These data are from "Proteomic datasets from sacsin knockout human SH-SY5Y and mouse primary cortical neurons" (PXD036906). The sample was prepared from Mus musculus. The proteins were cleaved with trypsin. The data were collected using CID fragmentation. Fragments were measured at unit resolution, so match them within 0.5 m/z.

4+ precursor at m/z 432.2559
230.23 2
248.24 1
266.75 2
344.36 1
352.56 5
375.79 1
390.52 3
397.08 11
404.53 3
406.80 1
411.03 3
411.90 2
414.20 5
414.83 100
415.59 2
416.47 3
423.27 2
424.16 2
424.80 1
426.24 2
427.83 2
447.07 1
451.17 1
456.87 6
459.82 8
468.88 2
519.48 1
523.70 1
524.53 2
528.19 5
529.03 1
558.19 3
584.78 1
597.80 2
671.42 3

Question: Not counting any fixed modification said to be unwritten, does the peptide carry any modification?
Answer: Yes, it bears a TMT 6/10/11-plex tag on the N-terminus and a TMT 6/10/11-plex tag on K11.

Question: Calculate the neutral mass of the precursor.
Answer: M = (m/z − 1.00728) × 4 = 1724.994 Da.

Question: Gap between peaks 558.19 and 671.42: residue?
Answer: gap=113.23; residue=leucine or isoleucine (L/I); residue mass=113.08

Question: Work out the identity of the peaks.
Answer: 266.75 [y2 2+ +RK[TMT6plex]], 459.82 [y6 2+], 558.19 [b3 +[TMT6plex]-EAQ], 671.42 [b4 +L]

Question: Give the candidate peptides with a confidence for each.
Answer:
1) [TMT6plex]-EAQLHASLDRK[TMT6plex] | high